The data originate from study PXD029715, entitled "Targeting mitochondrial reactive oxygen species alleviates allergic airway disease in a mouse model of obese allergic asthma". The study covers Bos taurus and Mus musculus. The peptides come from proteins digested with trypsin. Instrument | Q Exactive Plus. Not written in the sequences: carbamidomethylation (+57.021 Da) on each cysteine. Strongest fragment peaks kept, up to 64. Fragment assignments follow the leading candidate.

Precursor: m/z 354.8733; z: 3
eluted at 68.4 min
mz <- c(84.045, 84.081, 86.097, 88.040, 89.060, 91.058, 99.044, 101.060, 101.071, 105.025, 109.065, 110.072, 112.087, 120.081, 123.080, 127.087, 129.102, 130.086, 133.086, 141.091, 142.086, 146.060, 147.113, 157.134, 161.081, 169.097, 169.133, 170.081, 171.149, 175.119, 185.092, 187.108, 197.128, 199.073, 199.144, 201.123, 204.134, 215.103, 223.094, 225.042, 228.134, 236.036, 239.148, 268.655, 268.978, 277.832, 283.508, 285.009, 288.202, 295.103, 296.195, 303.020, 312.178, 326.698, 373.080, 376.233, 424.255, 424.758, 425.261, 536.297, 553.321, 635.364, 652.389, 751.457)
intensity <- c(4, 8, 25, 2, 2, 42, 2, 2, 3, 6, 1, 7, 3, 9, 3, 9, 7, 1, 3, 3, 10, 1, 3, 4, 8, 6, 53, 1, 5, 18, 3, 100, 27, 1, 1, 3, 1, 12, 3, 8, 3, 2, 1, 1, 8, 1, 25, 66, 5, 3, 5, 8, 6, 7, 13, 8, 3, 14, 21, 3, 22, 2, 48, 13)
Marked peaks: 84.045 is imm(Q-NH3), 86.097 is imm(L/I), 88.040 is a1, 101.071 is imm(Q), 110.072 is imm(H), 112.087 is imm(R-NH3), 169.133 is int VP-CO, 171.149 is int VV-CO, 175.119 is y1, 187.108 is a2, 197.128 is int VP, 199.144 is int VV, 215.103 is b2, 228.134 is int VQ, 283.508 is y7^3+, 296.195 is int VPV, 312.178 is y2, 326.698 is y5^2+, 376.233 is y6^2+, 424.255 is int PVVQ, 424.758 is y7^2+, 425.261 is y3, 536.297 is y4-NH3, 553.321 is y4, 635.364 is y5-NH3, 652.389 is y5, 751.457 is y6
Ranked matches:
  DVPVVQLHR: 99%
Error: -0.1 ppm
Intensity explained: 63%
Bond coverage: 7 of 8
Taxon: Mus musculus
Neutral mass: 1061.598 Da